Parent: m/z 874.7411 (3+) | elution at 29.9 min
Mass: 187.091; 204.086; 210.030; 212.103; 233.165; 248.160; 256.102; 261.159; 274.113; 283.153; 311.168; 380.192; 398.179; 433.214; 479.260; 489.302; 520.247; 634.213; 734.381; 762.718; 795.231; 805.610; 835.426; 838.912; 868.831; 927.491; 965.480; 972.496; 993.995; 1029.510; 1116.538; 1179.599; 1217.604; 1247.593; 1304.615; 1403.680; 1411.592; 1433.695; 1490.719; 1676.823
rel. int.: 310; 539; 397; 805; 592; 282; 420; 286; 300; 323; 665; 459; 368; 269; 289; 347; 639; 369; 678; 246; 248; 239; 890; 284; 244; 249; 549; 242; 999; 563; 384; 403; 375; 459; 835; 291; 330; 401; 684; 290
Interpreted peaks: {"212.103": "internal PN", "311.168": "internal PNV", "433.214": "y5", "520.247": "y6", "734.381": "y8", "835.426": "y9", "838.912": "y17^2+", "993.995": "y20^2+", "1029.510": "y10", "1116.538": "y11", "1304.615": "y13", "1403.680": "y14", "1490.719": "y15", "1676.823": "y17"}
Shortlist: {"MSGEC[Carbamidomethyl]APNVSVSVSTSH[Carbamidomethyl]TTISGGGSR": "30%"}
Precursor neutral mass: 2621.201 Da

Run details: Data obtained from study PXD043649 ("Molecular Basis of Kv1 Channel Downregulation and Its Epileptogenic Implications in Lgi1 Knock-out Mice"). Species: Mus musculus. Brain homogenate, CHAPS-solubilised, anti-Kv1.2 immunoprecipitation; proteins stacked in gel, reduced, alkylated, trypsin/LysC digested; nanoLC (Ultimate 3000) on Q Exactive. The digest was prepared with trypsin. MS instrument: Q Exactive.